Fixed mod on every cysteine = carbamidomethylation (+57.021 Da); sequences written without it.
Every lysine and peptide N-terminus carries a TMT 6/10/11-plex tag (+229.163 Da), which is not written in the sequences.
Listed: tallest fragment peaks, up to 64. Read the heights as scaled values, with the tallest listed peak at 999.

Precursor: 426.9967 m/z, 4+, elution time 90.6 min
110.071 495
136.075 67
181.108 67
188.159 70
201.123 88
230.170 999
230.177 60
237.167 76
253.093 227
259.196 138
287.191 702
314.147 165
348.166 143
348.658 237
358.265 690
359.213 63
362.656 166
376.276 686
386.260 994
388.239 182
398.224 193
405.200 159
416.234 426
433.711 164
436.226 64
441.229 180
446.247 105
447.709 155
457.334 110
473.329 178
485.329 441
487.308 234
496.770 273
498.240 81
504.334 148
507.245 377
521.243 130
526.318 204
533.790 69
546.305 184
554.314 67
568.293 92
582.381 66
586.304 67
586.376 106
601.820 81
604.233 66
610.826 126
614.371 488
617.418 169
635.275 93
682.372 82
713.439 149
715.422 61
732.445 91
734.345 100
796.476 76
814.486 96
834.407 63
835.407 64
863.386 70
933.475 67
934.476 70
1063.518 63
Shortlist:
1. GVVEVTHDLQK with a sodium ion in place of a proton (+21.982 Da) (unlocalised)	0.90
Measured neutral mass: 1703.958 Da
Peak assignments: imm(H) = 110.07 | int(VT) = 201.12 | cleaved tag = 230.17 | a1 = 259.20 | b1 = 287.19 | a2 = 358.27 | y1 = 376.28 | b2 = 386.26 | y5(2+) = 446.25 | a3 = 457.33 | b3 = 485.33 | y2-NH3 = 487.31 | y6(2+) = 496.77 | y2 = 504.33 | y7(2+) = 546.31 | a4 = 586.38 | y8-H2O(2+) = 601.82 | y8(2+) = 610.83 | b4 = 614.37 | y3 = 617.42 | b5 = 713.44 | b6-H2O = 796.48 | b6 = 814.49

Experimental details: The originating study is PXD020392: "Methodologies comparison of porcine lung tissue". Species sampled: Sus scrofa domesticus. Recorded for this sample: material: lung tissue; tmt mix: control and hydrogen sulfide inhalation lung samples; fraction: fraction 4. Protease for the digest: trypsin. MS/MS on Orbitrap Fusion Lumos, fragmentation by HCD.